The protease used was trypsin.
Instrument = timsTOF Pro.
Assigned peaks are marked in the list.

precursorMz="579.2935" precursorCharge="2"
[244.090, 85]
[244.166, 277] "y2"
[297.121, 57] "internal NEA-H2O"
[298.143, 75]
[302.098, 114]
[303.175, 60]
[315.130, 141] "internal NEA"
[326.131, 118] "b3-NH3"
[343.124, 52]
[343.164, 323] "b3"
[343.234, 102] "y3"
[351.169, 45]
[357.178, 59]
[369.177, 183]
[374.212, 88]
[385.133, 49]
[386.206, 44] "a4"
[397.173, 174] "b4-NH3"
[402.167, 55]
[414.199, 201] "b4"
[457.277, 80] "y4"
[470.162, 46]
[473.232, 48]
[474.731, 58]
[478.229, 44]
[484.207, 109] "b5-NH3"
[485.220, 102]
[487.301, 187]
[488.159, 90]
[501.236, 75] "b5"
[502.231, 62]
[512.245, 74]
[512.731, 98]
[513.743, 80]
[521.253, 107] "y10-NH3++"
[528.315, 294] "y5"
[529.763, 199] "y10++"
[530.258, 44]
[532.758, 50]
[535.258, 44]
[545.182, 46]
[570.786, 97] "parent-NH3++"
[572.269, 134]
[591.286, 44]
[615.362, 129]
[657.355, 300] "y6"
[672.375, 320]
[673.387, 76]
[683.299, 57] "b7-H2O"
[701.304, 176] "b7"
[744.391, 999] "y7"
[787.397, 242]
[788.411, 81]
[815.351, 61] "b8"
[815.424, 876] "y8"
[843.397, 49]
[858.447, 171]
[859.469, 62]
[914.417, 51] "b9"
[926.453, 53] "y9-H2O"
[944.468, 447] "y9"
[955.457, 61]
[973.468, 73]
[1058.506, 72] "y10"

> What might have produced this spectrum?
VNEASEANVPK [99%]
Probably mixed in: ADDADGQLAGAR, charge 2, m/z 580.27; its peaks: 302.098 is b3 | 303.175 is y3 | 374.212 is y4 | 487.301 is y5 | 488.159 is b5 | 545.182 is b6 | 672.375 is y7 | 858.447 is y9 | 973.468 is y10